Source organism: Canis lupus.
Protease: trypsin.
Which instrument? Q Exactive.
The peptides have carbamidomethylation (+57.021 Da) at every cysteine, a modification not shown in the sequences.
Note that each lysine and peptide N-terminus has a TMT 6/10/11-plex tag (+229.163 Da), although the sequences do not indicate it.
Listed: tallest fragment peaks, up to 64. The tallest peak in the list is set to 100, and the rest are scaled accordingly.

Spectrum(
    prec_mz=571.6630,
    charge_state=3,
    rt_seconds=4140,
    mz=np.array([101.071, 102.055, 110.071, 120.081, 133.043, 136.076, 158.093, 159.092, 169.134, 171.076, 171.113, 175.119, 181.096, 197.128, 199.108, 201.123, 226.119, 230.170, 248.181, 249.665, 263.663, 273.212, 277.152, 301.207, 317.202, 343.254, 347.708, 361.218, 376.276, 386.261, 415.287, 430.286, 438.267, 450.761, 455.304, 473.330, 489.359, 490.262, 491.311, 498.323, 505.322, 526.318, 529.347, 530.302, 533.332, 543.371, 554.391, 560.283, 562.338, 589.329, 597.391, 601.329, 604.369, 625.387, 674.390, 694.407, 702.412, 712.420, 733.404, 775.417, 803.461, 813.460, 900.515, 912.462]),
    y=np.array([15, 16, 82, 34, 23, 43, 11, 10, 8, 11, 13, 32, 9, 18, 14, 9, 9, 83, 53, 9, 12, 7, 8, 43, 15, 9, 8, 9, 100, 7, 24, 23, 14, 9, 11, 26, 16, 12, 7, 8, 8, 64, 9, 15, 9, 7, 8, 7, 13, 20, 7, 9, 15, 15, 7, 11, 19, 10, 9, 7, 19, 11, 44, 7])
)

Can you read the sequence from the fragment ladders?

The precursor is at m/z 571.6630, its charge is 3+, and its neutral mass is 1711.967 Da.

Beginning at water plus a proton (19.018), read the y ions from the C-terminus:
y1 175.119: +156.101 = R
y(n) 361.218: +186.099 = possibly W, or S + V
y(n) 490.262: +129.044 = E
y(n) 589.329: +99.067 = V
y(n) 702.412: +113.083 = L/I
y(n) 803.461: +101.049 = T
y(n) 900.515: +97.054 = P
Subtracting the last y ion from MH+: 812.46 = a gap, left open

b-ion series, N-terminus onward, starting at 1.007 (a proton):
b1 301.207: +300.200 = A with the terminal +229.16
b3 526.318: +225.111 = possibly P + Q
b4 625.387: +99.069 = V
b5 712.420: +87.033 = S
b6 813.460: +101.040 = T

Together the steps give A<225.111>VSTPTLVE<186.099>R, with each open stretch written as its mass. Read L as L or I.

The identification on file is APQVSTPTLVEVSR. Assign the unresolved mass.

225.111 = PQ (calculated 225.111)
186.099 = VS (calculated 186.100)
Whole peptide: calculated 1711.967 Da, measured 1711.967.

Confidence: very high, 99%
Annotated peaks: 230.170 [whole tag]; 526.318 [b3+]; 900.515 [y8+]; 301.207 [b1+]; 175.119 [y1+]; 589.329 [y5+]; 702.412 [y6+]; 803.461 [y7+]; 102.055 [E immonium]; 101.071 [Q immonium]; 625.387 [b4+]; 490.262 [y4+]; 694.407 [b5-H2O+]; 813.460 [b6+]; 158.093 [y1-NH3+]; 712.420 [b5+]; 361.218 [y3+]; 450.761 [y8++]; 498.323 [a3+]; 273.212 [a1+]; 597.391 [a4+]